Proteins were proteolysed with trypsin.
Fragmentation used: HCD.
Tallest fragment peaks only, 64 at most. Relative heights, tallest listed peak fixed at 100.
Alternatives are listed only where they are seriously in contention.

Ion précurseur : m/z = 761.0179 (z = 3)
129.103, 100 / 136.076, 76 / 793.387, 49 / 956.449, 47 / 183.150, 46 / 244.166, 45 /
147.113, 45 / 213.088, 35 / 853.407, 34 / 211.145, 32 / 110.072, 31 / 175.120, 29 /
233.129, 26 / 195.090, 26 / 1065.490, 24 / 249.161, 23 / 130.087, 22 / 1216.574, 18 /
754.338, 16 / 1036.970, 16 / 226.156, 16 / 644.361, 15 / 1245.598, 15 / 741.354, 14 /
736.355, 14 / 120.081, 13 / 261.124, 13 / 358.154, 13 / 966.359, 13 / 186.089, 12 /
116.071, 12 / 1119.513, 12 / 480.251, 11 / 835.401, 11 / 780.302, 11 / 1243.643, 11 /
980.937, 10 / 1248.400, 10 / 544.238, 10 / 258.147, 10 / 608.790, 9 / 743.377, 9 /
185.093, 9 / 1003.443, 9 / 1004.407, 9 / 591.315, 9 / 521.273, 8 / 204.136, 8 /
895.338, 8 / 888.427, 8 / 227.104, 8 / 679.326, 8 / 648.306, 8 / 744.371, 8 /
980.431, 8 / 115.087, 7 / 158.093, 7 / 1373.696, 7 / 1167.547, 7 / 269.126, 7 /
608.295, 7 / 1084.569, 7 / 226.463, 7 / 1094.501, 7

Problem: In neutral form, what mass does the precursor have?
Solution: In daltons, 2280.032, from (m/z − 1.00728) × 3.

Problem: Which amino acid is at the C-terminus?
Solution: Lysine, K.

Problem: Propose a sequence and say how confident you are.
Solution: KHEETEVPDPYYGGAQGFEK
Certainty: 99%

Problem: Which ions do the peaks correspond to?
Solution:
110.07 → imm H
120.08 → imm F
129.10 → y1-H2O
130.09 → y1-NH3
136.08 → imm Y
147.11 → y1
186.09 → int. GGA
258.15 → y2-H2O
480.25 → y4
608.79 → y11 2+
736.36 → y7
754.34 → b6
793.39 → y8
835.40 → b7-H2O
853.41 → b7
956.45 → y9
1003.44 → b18 2+
1065.49 → b9
1119.51 → y10
1216.57 → y11

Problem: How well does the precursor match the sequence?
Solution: The m/z should be 761.0184 in theory, so the error is -0.7 ppm.